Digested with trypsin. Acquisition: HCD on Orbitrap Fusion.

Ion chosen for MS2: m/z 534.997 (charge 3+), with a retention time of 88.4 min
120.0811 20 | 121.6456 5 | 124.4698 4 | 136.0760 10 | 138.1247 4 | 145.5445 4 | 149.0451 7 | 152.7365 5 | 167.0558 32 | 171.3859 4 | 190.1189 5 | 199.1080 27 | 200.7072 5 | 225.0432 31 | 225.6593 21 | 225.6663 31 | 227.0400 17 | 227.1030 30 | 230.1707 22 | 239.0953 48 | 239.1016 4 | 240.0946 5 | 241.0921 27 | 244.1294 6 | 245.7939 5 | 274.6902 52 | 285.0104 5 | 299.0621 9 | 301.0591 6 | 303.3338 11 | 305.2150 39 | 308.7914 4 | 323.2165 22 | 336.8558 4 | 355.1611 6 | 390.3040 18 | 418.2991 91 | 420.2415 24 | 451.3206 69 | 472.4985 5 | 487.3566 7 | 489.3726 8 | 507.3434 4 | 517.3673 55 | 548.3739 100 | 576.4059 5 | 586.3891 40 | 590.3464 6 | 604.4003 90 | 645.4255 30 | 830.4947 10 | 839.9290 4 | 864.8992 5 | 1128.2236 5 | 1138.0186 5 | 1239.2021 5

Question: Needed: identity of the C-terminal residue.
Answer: That is lysine (K).

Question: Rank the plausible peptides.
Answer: (tmtpro)-LVSPEQPPK(tmtpro)
How sure: almost certain, 99%

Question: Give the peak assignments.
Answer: 199.1080: int PE-CO | 227.1030: int PE | 274.6902: y2^2 | 305.2150: intact tag | 323.2165: y3^2 | 355.1611: int PEQ | 390.3040: a1 | 418.2991: b1 | 451.3206: y1 | 489.3726: a2 | 517.3673: b2 | 548.3739: y2 | 576.4059: a3 | 586.3891: b3-H2O | 604.4003: b3 | 645.4255: y3 | 830.4947: b5